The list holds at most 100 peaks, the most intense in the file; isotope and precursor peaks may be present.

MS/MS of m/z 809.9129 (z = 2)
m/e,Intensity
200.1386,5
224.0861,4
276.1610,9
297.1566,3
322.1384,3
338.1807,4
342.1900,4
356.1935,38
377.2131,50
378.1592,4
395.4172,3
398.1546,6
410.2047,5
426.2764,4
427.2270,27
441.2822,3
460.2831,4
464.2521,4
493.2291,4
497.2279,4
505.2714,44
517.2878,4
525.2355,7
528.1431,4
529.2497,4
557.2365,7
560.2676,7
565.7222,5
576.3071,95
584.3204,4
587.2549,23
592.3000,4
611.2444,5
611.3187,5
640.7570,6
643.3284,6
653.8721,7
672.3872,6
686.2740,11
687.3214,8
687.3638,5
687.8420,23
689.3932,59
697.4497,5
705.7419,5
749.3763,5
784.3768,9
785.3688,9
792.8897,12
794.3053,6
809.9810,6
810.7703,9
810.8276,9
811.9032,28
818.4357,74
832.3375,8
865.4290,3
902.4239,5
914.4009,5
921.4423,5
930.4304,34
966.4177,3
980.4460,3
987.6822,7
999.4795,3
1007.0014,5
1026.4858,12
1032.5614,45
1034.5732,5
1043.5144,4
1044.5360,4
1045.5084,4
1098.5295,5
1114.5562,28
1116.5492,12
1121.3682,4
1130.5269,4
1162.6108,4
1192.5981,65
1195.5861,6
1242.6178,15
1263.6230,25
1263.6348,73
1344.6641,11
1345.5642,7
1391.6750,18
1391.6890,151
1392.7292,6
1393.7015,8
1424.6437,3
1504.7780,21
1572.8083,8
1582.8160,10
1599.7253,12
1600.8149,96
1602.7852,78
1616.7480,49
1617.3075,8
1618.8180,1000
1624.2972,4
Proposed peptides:
  NIQAC(cam)K(hib)ELAQTTR - 0.90
Modified residues: carbamidomethylation on C5 and hydroxyisobutyrylation on K6 | Molecular formula: C66H115N21O24S | Precursor mass error: -2.0 ppm | Intensity explained: 73% | Bonds covered: 10 of 12
Ions assigned:
1618.82 → prec
1391.69 → y11
576.31 → y5
818.44 → y7
1263.63 → y10
1192.60 → y9
689.39 → y6
377.21 → y3
1032.56 → y8
505.27 → y4
356.19 → b3
930.43 → b7
1114.56 → b9
427.23 → b4
687.84 → y11-NH3++
587.25 → b5
1504.78 → y12
1242.62 → b10
1026.49 → b8-NH3
200.14 → a2
410.20 → b4-NH3
1043.51 → b8
338.18 → b3-H2O

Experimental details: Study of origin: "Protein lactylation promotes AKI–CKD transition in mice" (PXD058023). The sample is from Mus musculus. Sample conditions: material: kidney. The proteins were cleaved with trypsin. The instrument in this experiment was timsTOF Pro. Fragment m/z values are singly charged equivalents where a charge could be assigned, and as recorded otherwise.